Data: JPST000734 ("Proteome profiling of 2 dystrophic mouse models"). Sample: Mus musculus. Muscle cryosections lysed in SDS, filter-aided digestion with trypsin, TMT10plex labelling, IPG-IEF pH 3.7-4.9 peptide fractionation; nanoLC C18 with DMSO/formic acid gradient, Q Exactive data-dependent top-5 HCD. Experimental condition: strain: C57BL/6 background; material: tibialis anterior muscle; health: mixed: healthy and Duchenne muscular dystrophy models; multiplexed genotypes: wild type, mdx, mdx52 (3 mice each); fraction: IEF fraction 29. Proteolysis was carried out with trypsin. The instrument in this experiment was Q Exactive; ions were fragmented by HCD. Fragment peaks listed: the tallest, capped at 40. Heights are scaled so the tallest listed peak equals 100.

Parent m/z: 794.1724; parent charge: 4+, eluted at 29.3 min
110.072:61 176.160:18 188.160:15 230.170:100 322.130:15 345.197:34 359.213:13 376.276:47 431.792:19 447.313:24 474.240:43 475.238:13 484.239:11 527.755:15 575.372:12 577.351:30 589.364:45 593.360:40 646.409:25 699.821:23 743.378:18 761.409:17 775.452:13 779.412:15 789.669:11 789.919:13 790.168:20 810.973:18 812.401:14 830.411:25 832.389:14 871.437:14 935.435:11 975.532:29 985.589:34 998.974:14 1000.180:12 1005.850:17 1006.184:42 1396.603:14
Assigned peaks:
376.276	y1+
431.792	y3++
589.364	y6++
593.360	y9+++
359.213	b1+
474.240	b2+
832.389	b5+
1396.603	b10+
998.974	b13++
789.669	prec-H2O++++
789.919	prec-NH3++++
230.170	intact tag
790.168	prec-NH3++++ 13C
Interpretation: [+229.1629]-EDTQETSFNDK[+229.1629]QDVSEK[+229.1629]EK[+229.1629]
ID confidence: fairly confident
Mods: a TMT 6/10/11-plex tag on the N-terminus, a TMT 6/10/11-plex tag on K11, a TMT 6/10/11-plex tag on K17 and a TMT 6/10/11-plex tag on K19; Chemical formula: C124[13C]16H225N29[15N]4O49; Precursor mass error: +1.8 ppm; Species: Mus musculus; Order taken from the database: T3-E5, T6-D10, K11-D13, V14-E16, K17-E18